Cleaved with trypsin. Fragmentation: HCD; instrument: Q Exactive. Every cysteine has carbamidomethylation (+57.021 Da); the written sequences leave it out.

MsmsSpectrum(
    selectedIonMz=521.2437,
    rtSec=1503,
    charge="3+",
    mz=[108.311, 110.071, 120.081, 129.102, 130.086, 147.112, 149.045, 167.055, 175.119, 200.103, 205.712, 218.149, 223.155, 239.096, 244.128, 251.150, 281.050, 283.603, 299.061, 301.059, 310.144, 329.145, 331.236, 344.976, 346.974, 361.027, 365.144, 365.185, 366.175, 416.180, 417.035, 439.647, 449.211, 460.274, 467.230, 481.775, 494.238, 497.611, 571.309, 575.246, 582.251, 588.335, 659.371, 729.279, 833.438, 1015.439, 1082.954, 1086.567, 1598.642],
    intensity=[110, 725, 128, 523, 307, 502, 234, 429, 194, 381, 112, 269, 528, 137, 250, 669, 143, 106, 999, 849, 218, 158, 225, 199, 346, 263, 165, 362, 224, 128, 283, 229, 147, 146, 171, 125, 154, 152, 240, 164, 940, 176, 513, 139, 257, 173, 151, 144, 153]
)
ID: HIDTDM(ox)SSAQEIAK (99%)
Modifications: oxidation on M6
Elemental formula: C63H104N18O26S
Calculated mass: 1560.7090 Da
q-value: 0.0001
Neutral mass: 1560.709 Da
Order taken from the database: H1-I2
Peak annotations: 110.071 (imm. H) | 129.102 (y1-H2O+) | 130.086 (y1-NH3+) | 147.112 (y1+) | 200.103 (internal-AQ) | 218.149 (y2+) | 223.155 (a2+) | 251.150 (b2+) | 329.145 (internal-AQE) | 331.236 (y3+) | 365.144 (b6++) | 366.175 (b3+) | 449.211 (b4-H2O+) | 460.274 (y4+) | 467.230 (b4+) | 571.309 (y5-NH3+) | 582.251 (b5+) | 588.335 (y5+) | 659.371 (y6+) | 729.279 (b6+) | 833.438 (y8+)